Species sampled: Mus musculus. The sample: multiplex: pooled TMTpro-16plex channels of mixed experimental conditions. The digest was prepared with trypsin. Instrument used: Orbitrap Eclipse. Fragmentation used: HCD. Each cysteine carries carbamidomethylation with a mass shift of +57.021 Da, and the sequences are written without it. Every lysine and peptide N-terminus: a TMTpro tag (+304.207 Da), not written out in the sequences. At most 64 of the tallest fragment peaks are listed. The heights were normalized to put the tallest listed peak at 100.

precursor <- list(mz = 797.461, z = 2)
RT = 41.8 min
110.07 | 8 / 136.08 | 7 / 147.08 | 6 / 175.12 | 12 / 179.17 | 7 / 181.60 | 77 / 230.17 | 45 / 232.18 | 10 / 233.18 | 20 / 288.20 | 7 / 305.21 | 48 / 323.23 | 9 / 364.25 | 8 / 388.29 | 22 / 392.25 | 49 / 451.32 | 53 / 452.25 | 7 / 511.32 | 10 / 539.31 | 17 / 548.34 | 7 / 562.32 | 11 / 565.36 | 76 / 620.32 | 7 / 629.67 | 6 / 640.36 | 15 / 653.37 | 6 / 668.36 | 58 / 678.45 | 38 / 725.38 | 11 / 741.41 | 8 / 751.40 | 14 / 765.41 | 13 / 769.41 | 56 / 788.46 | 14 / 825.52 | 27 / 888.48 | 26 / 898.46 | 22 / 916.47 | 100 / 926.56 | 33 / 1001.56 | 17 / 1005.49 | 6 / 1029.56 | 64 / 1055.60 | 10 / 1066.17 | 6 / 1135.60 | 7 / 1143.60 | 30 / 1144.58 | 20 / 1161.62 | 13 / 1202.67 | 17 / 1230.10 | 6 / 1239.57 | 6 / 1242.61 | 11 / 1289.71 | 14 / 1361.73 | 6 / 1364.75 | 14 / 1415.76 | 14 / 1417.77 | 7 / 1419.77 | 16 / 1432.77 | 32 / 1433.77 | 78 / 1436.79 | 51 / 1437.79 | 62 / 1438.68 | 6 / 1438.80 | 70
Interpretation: SFETFINK
Reliability: 0.99
Alternatives: none in contention
Elemental formula: C62[13C]14H118N12[15N]4O20; Monoisotopic mass: 1592.9059 Da; Intensity explained: 53%; Cleavages seen: 7 of 7; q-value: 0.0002; Neutral mass: 1592.907 Da; Specificity: one end was not made by the enzyme; Order taken from the database: none
Ion assignments: 916.47 is b5, 565.36 is y2, 1029.56 is b6, 668.36 is b3, 769.41 is b4, 451.32 is y1, 392.25 is b1, 305.21 is whole tag, 678.45 is y3, 926.56 is y5, 1143.60 is b7, 825.52 is y4, 888.48 is a5, 898.46 is b5-18, 1001.56 is a6, 539.31 is b2, 1202.67 is y7, 640.36 is a3, 751.40 is b4-18, 788.46 is precursor-18^2+, 1055.60 is y6, 511.32 is a2, 364.25 is a1, 741.41 is a4, 548.34 is y2-17